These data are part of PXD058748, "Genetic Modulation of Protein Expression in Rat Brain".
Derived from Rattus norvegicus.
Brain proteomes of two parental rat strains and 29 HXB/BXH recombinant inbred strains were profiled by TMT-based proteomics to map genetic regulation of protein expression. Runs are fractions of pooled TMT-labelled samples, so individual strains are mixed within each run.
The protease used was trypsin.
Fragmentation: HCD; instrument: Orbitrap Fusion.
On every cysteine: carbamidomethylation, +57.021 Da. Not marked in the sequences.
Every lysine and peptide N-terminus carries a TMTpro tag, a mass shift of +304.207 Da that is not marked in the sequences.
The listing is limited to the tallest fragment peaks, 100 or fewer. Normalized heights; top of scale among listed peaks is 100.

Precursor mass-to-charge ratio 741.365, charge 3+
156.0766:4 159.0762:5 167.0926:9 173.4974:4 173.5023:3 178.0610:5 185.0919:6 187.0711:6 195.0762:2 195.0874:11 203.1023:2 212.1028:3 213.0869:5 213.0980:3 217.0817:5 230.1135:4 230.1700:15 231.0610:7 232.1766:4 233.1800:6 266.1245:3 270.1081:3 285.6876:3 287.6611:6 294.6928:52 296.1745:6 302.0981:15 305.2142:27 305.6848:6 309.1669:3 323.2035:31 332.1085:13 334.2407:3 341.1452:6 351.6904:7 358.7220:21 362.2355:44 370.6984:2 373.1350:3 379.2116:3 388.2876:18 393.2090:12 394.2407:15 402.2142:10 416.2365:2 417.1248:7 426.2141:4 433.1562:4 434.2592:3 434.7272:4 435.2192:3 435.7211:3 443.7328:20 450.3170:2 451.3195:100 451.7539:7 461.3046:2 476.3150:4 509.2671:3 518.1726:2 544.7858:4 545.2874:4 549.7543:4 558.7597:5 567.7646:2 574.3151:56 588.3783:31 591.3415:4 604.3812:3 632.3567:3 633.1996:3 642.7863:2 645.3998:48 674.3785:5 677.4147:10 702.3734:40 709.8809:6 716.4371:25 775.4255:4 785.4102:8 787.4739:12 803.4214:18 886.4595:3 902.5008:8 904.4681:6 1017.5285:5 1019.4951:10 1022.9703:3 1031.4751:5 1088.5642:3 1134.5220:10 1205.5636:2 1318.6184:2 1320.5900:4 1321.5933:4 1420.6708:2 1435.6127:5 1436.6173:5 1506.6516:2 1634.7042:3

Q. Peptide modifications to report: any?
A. None.

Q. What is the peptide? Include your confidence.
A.
#1 GPDQTTDDADDAAGHK - high

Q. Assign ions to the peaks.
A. 451.3195 y1+, 574.3151 b3+, 294.6928 y2++, 645.3998 y3+, 362.2355 b1+, 702.3734 b4+, 323.2035 y3++, 588.3783 y2+, 305.2142 intact tag, 716.4371 y4+, 358.7220 y4++, 803.4214 b5+, 394.2407 y5++, 302.0981 int DDA, 332.1085 int TDD, 787.4739 y5+, 195.0874 int GH, 1134.5220 b8+, 1019.4951 b7+, 167.0926 int GH-CO, 902.5008 y6+, 785.4102 b5-H2O+, 417.1248 int DDAD, 451.7539 y6++, 231.0610 int DD, 185.0919 int PD-CO, 187.0711 int DA, 341.1452 int PDQ, 904.4681 b6+, 1017.5285 y7+, 1436.6173 b11+ M+1, 159.0762 int DA-CO, 213.0869 int PD, 217.0817 int TD, 1435.6127 b11+, 674.3785 a4+, 545.2874 y8++ M+1, 433.1562 int TTDD, 775.4255 a5+, 544.7858 y8++, 1321.5933 b10+ M+1, 1320.5900 b10+, 230.1135 int QT, 266.1245 int AGH, 334.2407 a1+, 509.2671 y7++, 886.4595 b6-H2O+, 1088.5642 y8+, 373.1350 int ADDA, 212.1028 int QT-H2O, 1634.7042 b14+, 1205.5636 b9+, 1506.6516 b12+, 203.1023 int TT, 1318.6184 y10+

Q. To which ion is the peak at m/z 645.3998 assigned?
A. m/z 645.3998 represents y3+, namely the last 3 residues (GHK), charge 1+.